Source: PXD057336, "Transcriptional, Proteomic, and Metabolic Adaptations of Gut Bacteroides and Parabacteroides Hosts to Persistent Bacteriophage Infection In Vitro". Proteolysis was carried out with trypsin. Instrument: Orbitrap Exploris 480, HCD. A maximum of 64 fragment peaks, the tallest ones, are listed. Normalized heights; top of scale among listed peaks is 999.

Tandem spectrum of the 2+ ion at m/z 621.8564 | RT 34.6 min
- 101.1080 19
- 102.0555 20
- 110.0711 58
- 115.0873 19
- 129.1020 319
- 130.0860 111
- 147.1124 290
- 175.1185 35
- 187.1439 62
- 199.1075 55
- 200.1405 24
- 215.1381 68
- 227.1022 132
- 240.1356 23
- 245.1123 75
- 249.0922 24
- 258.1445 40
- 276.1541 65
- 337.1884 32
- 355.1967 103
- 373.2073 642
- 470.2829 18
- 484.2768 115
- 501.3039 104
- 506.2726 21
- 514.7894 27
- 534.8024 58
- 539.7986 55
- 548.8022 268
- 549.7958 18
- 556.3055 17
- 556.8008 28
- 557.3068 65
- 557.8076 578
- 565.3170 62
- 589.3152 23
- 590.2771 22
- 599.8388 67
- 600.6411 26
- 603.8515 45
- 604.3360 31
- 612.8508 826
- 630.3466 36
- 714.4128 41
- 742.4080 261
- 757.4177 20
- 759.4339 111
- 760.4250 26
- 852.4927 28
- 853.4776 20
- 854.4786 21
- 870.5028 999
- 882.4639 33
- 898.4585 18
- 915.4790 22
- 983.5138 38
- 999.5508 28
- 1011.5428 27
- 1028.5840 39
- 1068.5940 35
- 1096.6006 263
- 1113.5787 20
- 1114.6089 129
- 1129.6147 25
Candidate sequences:
* ITIREEKPEK - secure
Modified residues: none
Precursor mass error: +0.2 ppm
Share of listed intensity explained: 76%
Bonds covered: 8 of 9
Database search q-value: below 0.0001
Residues whose order the peaks leave open: R4-E5
Assignments: 101.1080 = immonium K, 102.0555 = immonium E, 129.1020 = y1-H2O, 130.0860 = y1-NH3, 147.1124 = y1, 187.1439 = a2, 199.1075 = internal-PE-CO, 215.1381 = b2, 227.1022 = internal-PE, 258.1445 = y2-H2O, 276.1541 = y2, 355.1967 = y3-H2O, 373.2073 = y3, 484.2768 = b8²⁺, 501.3039 = y4, 506.2726 = y8-NH3²⁺, 514.7894 = y8²⁺, 539.7986 = b9-H2O²⁺, 548.8022 = b9²⁺, 556.3055 = y9-H2O²⁺, 556.8008 = y9-NH3²⁺, 565.3170 = y9²⁺, 612.8508 = parent-H2O²⁺, 630.3466 = y5, 714.4128 = a6, 742.4080 = b6, 852.4927 = b7-H2O, 853.4776 = b7-NH3, 854.4786 = b7-NH3 isotope, 870.5028 = b7, 898.4585 = y7-NH3, 915.4790 = y7, 1011.5428 = y8-NH3, 1028.5840 = y8, 1096.6006 = b9, 1129.6147 = y9